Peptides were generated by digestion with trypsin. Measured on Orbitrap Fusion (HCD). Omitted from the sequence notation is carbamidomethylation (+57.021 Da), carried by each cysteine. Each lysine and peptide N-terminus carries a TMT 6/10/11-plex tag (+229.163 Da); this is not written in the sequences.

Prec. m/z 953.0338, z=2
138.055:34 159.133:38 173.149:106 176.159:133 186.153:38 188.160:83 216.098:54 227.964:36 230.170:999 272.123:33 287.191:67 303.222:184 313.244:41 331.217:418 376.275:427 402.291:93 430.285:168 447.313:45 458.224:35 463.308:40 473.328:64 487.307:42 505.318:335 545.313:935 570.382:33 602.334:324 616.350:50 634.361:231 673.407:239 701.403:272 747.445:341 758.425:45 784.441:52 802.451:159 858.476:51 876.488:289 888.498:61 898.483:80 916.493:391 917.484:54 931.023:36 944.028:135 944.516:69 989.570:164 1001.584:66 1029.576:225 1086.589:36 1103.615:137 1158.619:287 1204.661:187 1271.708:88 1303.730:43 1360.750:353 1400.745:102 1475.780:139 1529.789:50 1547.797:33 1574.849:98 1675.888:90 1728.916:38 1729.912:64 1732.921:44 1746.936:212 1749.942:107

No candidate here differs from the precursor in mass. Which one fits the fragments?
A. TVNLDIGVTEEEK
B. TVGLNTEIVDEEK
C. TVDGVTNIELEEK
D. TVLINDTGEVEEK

Option C.

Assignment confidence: high
Matched peaks:
216.098  internal TN
230.170  intact tag
272.123  internal VDG
303.222  a1
331.217  b1
376.275  y1
402.291  a2
430.285  b2
458.224  internal TNIE
487.307  y2-H2O
505.318  y2
545.313  b3
602.334  b4
616.350  y3-H2O
634.361  y3
673.407  a5
701.403  b5
747.445  y4
784.441  b6-H2O
802.451  b6
858.476  y5-H2O
876.488  y5
888.498  a7
898.483  b7-H2O
916.493  b7
944.028  p-H2O++
944.516  p-NH3++
989.570  y6
1001.584  a8
1029.576  b8
1086.589  y7-NH3
1103.615  y7
1158.619  b9
1204.661  y8
1271.708  b10
1303.730  y9
1360.750  y10
1400.745  b11
1475.780  y11
1529.789  b12
1574.849  y12